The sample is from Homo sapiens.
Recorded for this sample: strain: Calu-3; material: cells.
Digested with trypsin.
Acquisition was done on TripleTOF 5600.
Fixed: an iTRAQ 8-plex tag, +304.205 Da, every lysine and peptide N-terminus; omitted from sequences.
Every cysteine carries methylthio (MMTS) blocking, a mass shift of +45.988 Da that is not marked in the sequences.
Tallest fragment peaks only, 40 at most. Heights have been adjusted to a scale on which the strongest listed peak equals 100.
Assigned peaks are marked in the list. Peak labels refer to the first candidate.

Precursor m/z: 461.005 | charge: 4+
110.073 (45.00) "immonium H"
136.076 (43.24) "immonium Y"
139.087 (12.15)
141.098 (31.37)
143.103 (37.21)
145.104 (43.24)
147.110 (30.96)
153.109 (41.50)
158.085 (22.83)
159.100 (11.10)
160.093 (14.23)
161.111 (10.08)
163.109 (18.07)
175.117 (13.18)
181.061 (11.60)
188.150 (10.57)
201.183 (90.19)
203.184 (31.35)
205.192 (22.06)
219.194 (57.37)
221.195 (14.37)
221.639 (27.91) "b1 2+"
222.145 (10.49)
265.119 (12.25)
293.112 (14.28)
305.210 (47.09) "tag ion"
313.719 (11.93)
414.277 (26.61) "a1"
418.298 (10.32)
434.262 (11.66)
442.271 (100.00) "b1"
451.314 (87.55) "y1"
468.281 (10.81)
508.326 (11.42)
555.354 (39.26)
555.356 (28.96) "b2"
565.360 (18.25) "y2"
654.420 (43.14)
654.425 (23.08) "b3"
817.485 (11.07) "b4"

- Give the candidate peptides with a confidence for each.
  #1 HLVYESDQNK [0.99]

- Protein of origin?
  Calumenin (CALU, O43852), residues 272 to 281.

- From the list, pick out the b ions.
  b1, b2, b3 and b4.

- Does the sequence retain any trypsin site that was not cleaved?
  No, none.

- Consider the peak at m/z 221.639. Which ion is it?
  The peak at m/z 221.639 belongs to b1 2+, i.e. the first residue (H), charge 2+.